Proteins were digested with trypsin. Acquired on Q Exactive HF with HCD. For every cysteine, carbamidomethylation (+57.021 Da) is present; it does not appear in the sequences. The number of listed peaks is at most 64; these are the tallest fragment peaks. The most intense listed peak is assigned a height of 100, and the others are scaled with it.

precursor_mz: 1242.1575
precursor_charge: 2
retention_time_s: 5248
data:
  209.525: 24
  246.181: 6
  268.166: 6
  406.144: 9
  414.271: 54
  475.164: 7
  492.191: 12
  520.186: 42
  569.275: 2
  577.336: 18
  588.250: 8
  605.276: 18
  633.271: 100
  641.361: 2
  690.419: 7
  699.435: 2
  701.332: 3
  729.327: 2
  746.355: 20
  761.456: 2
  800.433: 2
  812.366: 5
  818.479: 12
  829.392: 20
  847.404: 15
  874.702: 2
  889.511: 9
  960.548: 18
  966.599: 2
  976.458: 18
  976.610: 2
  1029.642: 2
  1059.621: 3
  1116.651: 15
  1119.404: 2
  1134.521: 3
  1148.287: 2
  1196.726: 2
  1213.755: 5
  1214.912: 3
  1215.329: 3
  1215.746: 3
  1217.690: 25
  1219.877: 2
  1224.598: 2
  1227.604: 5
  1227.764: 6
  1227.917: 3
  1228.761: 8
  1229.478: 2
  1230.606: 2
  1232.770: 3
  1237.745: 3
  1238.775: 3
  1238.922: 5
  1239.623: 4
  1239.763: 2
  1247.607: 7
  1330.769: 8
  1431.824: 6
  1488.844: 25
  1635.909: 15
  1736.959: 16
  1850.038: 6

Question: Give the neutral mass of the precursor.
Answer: The m/z less the proton mass (1.00728), all multiplied by 2, is 2482.300 Da.

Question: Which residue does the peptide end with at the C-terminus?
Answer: K, that is, lysine.

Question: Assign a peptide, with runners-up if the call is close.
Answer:
* QFMNLLTFGTITGVAAGALYPAVK	0.90

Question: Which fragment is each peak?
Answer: {"y2+": 246.181, "internal PAV": 268.166, "y4+": 414.271, "y5+": 577.336, "y6+": 690.419, "y7+": 761.456, "y8+": 818.479, "y9+": 889.511, "y10+": 960.548, "y11+": 1059.621, "y12+": 1116.651, "y13+": 1217.690, "y14+": 1330.769, "y15+": 1431.824, "y16+": 1488.844, "y17+": 1635.909, "y18+": 1736.959, "y19+": 1850.038}

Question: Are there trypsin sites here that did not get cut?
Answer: None.